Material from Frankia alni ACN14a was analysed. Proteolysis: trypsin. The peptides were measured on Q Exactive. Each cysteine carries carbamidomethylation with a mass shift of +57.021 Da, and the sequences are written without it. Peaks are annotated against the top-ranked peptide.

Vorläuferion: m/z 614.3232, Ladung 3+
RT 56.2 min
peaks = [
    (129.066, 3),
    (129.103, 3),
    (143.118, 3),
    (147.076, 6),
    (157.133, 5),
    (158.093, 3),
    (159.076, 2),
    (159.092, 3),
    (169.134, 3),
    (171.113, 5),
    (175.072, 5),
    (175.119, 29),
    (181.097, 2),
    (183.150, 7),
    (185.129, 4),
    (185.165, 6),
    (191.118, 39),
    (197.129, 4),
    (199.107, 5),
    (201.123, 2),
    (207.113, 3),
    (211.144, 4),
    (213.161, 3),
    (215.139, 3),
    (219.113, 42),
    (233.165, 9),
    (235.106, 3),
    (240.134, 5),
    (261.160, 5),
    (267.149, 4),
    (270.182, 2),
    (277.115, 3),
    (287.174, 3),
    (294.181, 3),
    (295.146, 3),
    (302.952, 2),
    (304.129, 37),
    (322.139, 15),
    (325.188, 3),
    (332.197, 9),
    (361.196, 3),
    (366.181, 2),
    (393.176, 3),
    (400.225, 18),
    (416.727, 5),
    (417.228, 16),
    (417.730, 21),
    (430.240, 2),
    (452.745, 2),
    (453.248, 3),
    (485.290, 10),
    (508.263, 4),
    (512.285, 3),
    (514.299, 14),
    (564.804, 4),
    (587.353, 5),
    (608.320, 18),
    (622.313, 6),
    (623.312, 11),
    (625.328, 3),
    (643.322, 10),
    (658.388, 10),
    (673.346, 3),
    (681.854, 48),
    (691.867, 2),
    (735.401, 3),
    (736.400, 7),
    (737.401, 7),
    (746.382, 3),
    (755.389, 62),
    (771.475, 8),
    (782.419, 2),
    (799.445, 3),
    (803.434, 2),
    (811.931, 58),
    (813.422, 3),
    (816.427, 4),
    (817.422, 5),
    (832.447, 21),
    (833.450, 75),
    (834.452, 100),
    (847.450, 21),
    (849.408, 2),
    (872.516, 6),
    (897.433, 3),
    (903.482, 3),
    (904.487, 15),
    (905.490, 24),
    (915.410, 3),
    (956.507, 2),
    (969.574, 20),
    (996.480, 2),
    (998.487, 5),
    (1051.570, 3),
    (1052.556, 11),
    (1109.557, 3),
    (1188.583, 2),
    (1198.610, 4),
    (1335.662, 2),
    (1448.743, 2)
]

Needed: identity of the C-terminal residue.
Arginine, written R.

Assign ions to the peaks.
158.093: y1-NH3 | 175.119: y1 | 191.118: a2 | 219.113: b2 | 332.197: b3 | 400.225: y6++ | 508.263: y8++ | 514.299: y4 | 564.804: y9++ | 608.320: y10++ | 625.328: y5-H2O | 673.346: y11-NH3++ | 681.854: y11++ | 746.382: y12-H2O++ | 755.389: y12++ | 782.419: y6-NH3 | 799.445: y6 | 811.931: y13++ | 847.450: y14++ | 998.487: y8-NH3

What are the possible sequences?
FALFFSLTDREPLER 99%
Likely co-fragmented peptide: ASVPTIAALLDR/2 at m/z 613.86, with 159.076: b2 | 587.353: y5 | 658.388: y6 | 771.475: y7 | 872.516: y8 | 969.574: y9